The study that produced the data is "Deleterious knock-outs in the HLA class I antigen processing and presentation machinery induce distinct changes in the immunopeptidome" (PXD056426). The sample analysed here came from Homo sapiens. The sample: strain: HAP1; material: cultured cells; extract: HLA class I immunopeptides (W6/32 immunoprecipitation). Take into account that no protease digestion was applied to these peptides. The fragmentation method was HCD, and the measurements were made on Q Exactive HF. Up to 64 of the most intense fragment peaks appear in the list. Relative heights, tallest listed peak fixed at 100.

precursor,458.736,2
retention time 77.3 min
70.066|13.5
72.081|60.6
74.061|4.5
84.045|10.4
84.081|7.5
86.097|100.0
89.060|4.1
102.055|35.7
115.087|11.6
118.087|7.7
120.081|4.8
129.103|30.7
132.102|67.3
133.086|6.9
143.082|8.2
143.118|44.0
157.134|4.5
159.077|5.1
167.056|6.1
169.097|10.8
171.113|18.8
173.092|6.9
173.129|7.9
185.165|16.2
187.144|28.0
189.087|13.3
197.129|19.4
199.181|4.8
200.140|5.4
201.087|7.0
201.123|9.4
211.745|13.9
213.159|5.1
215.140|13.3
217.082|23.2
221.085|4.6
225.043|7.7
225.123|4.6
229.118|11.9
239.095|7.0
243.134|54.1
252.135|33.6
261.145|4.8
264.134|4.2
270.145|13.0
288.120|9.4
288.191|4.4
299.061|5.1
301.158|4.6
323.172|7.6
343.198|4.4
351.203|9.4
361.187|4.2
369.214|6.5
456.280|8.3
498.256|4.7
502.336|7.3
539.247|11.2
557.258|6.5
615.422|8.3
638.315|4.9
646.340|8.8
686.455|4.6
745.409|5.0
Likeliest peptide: SEAPATVEL (almost certain, 99%)
Modified residues: none
Chemical formula: C39H65N9O16
Backbone bonds with an ion: 5 of 8
Protein: Transcription factor E2F7 (E2F7, Q96AV8)
Position in protein: 578-586
Protein's organism: Homo sapiens
Precursor neutral mass: 915.457 Da
Order taken from the database: S1-E2, P4-T6
Annotated peaks: 70.066 (Imm-P), 72.081 (Imm-V), 74.061 (Imm-T), 84.045 (Imm-E-H2O), 86.097 (Imm-L/I), 102.055 (Imm-E), 132.102 (y1), 169.097 (internal-AP), 173.092 (internal-AT), 173.129 (internal-TV-CO), 189.087 (a2), 201.087 (internal-EA), 201.123 (internal-TV), 217.082 (b2), 229.118 (internal-VE), 243.134 (y2-H2O), 252.135 (internal-PAT-H2O), 261.145 (y2), 270.145 (internal-PAT), 288.120 (b3), 369.214 (internal-PATV), 498.256 (internal-PATVE), 539.247 (b6-H2O), 557.258 (b6), 638.315 (b7-H2O)